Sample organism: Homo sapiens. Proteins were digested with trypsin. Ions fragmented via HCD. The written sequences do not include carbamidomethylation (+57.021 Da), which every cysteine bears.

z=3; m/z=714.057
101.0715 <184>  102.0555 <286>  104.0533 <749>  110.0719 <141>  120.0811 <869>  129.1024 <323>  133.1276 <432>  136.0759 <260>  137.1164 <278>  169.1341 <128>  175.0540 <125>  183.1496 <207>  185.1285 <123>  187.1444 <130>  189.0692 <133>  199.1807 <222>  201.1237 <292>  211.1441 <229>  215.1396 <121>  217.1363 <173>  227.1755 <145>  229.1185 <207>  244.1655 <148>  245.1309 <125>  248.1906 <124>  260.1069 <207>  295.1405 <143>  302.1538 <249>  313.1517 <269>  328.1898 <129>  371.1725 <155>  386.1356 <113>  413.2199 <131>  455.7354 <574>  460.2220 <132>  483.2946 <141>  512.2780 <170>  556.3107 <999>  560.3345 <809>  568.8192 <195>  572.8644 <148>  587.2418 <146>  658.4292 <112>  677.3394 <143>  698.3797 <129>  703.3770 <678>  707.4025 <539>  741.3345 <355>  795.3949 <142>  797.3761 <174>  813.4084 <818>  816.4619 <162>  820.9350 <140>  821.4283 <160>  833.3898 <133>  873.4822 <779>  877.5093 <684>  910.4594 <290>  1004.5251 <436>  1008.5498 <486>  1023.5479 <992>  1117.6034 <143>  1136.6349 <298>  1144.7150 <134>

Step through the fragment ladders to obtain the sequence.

Converting the precursor at m/z 714.057 (3+) to neutral mass gives 2139.149 Da.

y-ion ladder, read starting at the C-terminus, from H2O plus a proton (19.018):
y2 244.1655: +225.1477 = a gap, perhaps K + P
y? 556.3107: +312.1452 = a stretch of undetermined residues
y? 703.3770: +147.0663 = F
y? 816.4619: +113.0849 = L/I
y? 873.4822: +57.0203 = G
y? 1004.5251: +131.0429 = M
y? 1117.6034: +113.0783 = L/I
Remainder from the last y ion to MH+: 1022.55 = a stretch of undetermined residues

b series (read from the N-terminus; start 1.007, a proton):
b2 227.1755: +226.1682 = a mass that would fit L/I + L/I
b4 483.2946: +256.1191 = a mass that would fit Q + Q
b6 698.3797: +215.0851 = a gap, perhaps N + T, or Q + S
b7 813.4084: +115.0287 = D
b8 910.4594: +97.0510 = P
b9 1023.5479: +113.0885 = L/I
b10 1136.6349: +113.0870 = L/I

Sequence with mass gaps: [226.1682 Da][256.1191 Da][215.0851 Da]DPLLMGLF[312.1452 Da][225.1477 Da]. L = Leu or Ile.

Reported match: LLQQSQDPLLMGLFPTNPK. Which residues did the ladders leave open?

226.1682: LL, 226.168 by calculation
256.1191: QQ, 256.117 by calculation
215.0851: SQ, 215.091 by calculation
312.1452: PTN, 312.143 by calculation
225.1477: PK, 225.148 by calculation
Whole peptide: calculated 2139.140 Da, measured 2139.149.

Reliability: almost certain
Interpreted peaks:
  101.0715 imm. Q
  104.0533 imm. M
  120.0811 imm. F
  129.1024 y1-H2O
  183.1496 internal PL-CO
  189.0692 internal MG
  199.1807 a2
  211.1441 internal PL
  217.1363 internal LM-CO
  227.1755 b2
  244.1655 y2
  245.1309 internal LM
  295.1405 internal PTN-H2O
  302.1538 internal LMG
  313.1517 internal PTN
  460.2220 internal FPTN
  483.2946 b4
  556.3107 y5
  698.3797 b6
  703.3770 y6
  795.3949 b7-H2O
  813.4084 b7
  816.4619 y7
  873.4822 y8
  910.4594 b8
  1004.5251 y9
  1023.5479 b9
  1117.6034 y10
  1136.6349 b10